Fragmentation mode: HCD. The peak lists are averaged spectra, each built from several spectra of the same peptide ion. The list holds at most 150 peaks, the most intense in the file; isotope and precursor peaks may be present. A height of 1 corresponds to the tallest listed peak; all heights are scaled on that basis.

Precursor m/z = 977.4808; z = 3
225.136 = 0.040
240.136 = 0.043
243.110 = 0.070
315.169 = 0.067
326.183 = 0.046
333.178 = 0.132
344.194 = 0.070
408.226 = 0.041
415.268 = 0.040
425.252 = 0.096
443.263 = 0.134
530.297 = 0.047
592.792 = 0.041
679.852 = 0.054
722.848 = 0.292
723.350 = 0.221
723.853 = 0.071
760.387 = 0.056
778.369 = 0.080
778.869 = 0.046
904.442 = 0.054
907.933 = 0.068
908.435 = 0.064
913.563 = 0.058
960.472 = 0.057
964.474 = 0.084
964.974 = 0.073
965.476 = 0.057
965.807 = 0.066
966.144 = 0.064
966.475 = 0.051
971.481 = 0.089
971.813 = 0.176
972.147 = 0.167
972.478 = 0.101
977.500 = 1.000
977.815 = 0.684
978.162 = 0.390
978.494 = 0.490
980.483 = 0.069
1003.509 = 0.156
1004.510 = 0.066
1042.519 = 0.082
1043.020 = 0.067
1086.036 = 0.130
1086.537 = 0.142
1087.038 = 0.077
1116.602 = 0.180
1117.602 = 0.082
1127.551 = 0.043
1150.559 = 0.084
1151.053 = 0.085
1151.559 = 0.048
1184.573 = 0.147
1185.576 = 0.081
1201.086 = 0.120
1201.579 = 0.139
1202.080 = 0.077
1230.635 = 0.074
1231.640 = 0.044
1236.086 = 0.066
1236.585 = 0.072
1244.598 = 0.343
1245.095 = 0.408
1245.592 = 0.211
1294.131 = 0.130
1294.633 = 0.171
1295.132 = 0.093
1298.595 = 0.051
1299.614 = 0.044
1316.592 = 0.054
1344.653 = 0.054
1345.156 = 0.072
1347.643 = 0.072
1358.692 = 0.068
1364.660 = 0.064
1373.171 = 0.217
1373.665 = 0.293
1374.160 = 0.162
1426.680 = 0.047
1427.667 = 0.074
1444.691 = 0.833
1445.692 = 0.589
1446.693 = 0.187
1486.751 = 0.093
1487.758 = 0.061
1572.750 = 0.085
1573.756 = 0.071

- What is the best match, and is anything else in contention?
  GKGTVSTESGVLNQQPYGFNTRFEGEK (prob. 0.99)

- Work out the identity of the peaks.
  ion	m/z
y12	1444.691
y12 isotope	1445.692
y22++ isotope	1245.095
y22++	1244.598
y25++ isotope	1373.665
y12++	722.848
y12++ isotope	723.350
y25++	1373.171
y22++ 2nd isotope	1245.592
y12 2nd isotope	1446.693
b12	1116.602
precursor-NH3+++	971.813
y23++ isotope	1294.633
precursor-NH3+++ isotope	972.147
y25++ 2nd isotope	1374.160
b11	1003.509
y10	1184.573
y19++ isotope	1086.537
y21++ isotope	1201.579
b5	443.263
y3	333.178
y23++	1294.131
y19++	1086.036
y21++	1201.086
precursor-NH3+++ 2nd isotope	972.478
b5-H2O	425.252
b15	1486.751
y23++ 2nd isotope	1295.132
precursor-H2O+++	971.481
y20++ isotope	1151.053
y13	1572.750
y16++	964.474
y20++	1150.559
b12 isotope	1117.602
y18++	1042.519
y10 isotope	1185.576
y13-NH3++	778.369
y21++ 2nd isotope	1202.080
y19++ 2nd isotope	1087.038
y12-NH3	1427.667
b13	1230.635
y16++ isotope	964.974
y24++ isotope	1345.156
y11	1347.643
y22-NH3++ isotope	1236.585
y12++ 2nd isotope	723.853
y13 isotope	1573.756
b4	344.194
internal NQ	243.110
y8	980.483
y15++	907.933
b14	1358.692
y3-H2O	315.169
y18++ isotope	1043.020
y22-NH3++	1236.086
b11 isotope	1004.510
y15++ isotope	908.435
y25-NH3++	1364.660
b15 isotope	1487.758
y16++ 2nd isotope	965.476
b8	760.387
b10	904.442
y24++	1344.653
b14++	679.852
y20++ 2nd isotope	1151.559
b6	530.297
y12-H2O	1426.680
b4-H2O	326.183
y13-NH3++ isotope	778.869
b13 isotope	1231.640
y9	1127.551
y10++	592.792
a5	415.268
b3-H2O	225.136

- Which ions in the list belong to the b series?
  b4, b5, b6, b8, b10, b11, b12, b13, b14 and b15.